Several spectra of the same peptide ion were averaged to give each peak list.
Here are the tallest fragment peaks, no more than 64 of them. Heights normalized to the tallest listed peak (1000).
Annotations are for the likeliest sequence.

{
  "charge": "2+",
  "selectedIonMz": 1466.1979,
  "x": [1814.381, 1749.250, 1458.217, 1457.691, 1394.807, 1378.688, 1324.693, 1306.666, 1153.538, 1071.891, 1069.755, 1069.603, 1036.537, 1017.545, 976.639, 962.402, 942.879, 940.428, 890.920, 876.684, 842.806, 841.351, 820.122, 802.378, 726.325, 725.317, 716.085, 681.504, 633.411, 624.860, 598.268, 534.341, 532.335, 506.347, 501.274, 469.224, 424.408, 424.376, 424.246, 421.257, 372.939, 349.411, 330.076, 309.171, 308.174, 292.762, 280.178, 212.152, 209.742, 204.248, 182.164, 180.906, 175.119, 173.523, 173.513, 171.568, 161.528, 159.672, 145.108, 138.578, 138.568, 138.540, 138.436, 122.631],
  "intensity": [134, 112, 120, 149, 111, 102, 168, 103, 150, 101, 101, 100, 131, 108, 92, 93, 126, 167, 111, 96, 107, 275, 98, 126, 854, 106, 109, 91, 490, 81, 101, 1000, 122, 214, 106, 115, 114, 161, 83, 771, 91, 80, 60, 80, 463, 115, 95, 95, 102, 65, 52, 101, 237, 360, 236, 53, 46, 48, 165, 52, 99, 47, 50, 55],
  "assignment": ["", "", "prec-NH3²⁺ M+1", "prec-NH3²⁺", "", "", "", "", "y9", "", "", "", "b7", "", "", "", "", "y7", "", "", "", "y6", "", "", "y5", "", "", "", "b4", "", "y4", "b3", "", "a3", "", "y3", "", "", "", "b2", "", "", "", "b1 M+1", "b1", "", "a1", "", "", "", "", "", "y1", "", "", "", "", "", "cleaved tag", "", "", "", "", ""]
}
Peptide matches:
1. [iTRAQ4plex]-YILVC[Carbamidomethyl]ENHSQNYINVVDQEYMR (prob. 0.99)
Modifications: an iTRAQ 4-plex tag on the N-terminus and carbamidomethylation on C5
Elemental formula: C125[13C]3H195N34[15N]O40S2
Bonds covered: 12 of 21
Organism: Plasmodium falciparum

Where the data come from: The sample was prepared from Plasmodium falciparum. Fragmentation by HCD.